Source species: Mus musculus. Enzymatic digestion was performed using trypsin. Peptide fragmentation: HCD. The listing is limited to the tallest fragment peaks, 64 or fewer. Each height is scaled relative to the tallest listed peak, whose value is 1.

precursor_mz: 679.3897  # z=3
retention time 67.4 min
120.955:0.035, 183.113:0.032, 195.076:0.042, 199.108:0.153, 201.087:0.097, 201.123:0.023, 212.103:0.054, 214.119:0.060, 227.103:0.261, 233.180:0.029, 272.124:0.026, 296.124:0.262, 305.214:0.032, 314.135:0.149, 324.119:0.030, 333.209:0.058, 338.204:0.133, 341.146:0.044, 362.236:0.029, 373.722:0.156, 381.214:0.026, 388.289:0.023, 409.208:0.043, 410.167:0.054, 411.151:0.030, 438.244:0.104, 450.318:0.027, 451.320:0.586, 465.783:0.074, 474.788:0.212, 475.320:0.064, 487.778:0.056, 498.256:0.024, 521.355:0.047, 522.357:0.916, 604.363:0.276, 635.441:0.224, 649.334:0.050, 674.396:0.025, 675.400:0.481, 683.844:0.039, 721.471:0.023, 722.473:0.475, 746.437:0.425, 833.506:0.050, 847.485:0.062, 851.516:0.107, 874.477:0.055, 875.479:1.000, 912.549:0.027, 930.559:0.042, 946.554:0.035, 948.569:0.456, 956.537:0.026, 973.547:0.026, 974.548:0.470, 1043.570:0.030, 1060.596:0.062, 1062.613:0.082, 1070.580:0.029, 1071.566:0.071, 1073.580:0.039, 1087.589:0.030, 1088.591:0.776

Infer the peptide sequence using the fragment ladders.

Taking the precursor at m/z 679.3897 with its charge of 3+, we get a neutral mass of 2035.147 Da.

y series from the C-terminal end, starting value H2O + H+ (19.018):
y1 451.320: +432.302 = K(+304.21)
y2 522.357: +71.037 = A
y3 635.441: +113.084 = L/I
y4 722.473: +87.032 = S
y5 851.516: +129.043 = E
y6 948.569: +97.053 = P
y7 1062.613: +114.044 = N
Mass difference, last y ion to MH+: 973.54 = unidentified residues

b series | from N-terminus | start H+ (1.007):
b1 362.236: +361.229 = G with the terminal +304.21
b2 475.320: +113.084 = L/I
b3 604.363: +129.043 = E
b4 675.400: +71.037 = A
b5 746.437: +71.037 = A
b6 875.479: +129.042 = E
b7 974.548: +99.069 = V
b8 1088.591: +114.043 = N

The peptide comes out as [+304.2071]-GLEAAEVNPESLAK[+304.2071], calculated mass 2035.145 Da. Telling L from I takes more than these masses.

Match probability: 0.99
Labelled peaks: 451.320 = y1, 522.357 = y2, 635.441 = y3, 722.473 = y4, 851.516 = y5, 948.569 = y6, 474.788 = y6²⁺, 1062.613 = y7, 362.236 = b1, 475.320 = b2, 604.363 = b3, 675.400 = b4, 746.437 = b5, 875.479 = b6, 974.548 = b7, 1088.591 = b8, 833.506 = y5-H2O, 930.559 = y6-H2O, 465.783 = y6-H2O²⁺, 956.537 = b7-H2O, 1070.580 = b8-H2O, 1071.566 = b8-NH3, 847.485 = a6, 946.554 = a7, 1060.596 = a8, 183.113 = internal SL-H2O, 199.108 = internal PE-CO, 201.087 = internal EA, 201.123 = internal SL, 212.103 = internal NP, 214.119 = internal VN, 227.103 = internal PE, 272.124 = internal EAA, 296.124 = internal PES-H2O, 314.135 = internal PES, 341.146 = internal NPE, 498.256 = internal PESLA, 305.214 = whole tag